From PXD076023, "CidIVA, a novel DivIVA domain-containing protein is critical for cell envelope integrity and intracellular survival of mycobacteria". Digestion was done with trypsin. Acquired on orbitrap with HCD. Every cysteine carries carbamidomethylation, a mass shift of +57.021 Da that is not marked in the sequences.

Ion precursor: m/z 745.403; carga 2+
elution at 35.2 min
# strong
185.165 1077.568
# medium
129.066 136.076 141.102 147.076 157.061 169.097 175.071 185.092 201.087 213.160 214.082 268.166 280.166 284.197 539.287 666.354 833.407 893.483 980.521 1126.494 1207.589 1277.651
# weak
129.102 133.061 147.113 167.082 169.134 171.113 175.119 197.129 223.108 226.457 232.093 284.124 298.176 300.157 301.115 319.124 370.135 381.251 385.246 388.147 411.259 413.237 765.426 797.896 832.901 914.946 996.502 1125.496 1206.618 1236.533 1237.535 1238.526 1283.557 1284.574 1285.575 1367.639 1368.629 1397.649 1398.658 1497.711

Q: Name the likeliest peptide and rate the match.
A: LVAEPSGAVSLAGYR
Reliability: firm

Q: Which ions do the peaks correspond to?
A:
1077.568 → y11
185.165 → a2
213.160 → b2
284.197 → b3
539.287 → y11(2+)
136.076 → imm Y
1277.651 → y13
666.354 → y6
980.521 → y10
201.087 → internal AE
129.066 → internal GA
893.483 → y9
185.092 → internal PS
413.237 → b4
1206.618 → y12
765.426 → y7
385.246 → a4
167.082 → internal PS-18
171.113 → internal VA
175.119 → y1
300.157 → internal VAE

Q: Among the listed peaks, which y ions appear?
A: y1, y6, y7, y9, y10, y11, y12 and y13.